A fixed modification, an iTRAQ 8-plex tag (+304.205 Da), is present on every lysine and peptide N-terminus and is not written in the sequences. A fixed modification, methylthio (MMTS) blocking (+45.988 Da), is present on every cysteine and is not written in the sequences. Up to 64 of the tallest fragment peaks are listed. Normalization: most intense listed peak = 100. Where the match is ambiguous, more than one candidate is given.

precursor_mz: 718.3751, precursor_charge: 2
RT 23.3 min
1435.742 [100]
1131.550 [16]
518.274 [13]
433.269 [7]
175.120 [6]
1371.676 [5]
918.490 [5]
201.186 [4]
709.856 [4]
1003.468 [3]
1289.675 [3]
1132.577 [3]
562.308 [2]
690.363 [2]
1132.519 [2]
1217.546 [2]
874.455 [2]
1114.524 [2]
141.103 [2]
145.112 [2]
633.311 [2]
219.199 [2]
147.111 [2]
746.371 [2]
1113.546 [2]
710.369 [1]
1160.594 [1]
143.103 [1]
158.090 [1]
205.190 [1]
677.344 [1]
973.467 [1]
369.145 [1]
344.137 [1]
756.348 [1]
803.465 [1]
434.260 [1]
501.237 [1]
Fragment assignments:
- y1 +R, 175.120
- y4 +NQT, 518.274
- y6 +ID, 746.371
- y7 +Q, 874.455
- y8 +E, 1003.468
- b1 +Q, 433.269
- b2 +E, 562.308
- b3 +Q, 690.363
- b4 +I, 803.465
- b5 +D, 918.490
- b7 +NQ, 1160.594
- y1-NH3, 158.090
- y4-NH3, 501.237
- prec-NH3++, 709.856
- prec, 1435.742
Putative peptide: QEQIDNQTR
Probability correct: 99%
Calculated mass: 1434.7370 Da
Precursor error: -0.9 ppm
Bonds covered: 7 of 8
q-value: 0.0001
Taxon: Homo sapiens
Observed mass: 1434.736 Da
Order not shown by the fragments: N6-Q7

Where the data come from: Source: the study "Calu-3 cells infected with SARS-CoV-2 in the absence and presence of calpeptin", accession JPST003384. The sample derives from Homo sapiens. Experimental condition: strain: Calu-3; material: cells. The peptides result from digestion with trypsin. The instrument in this experiment was TripleTOF 5600.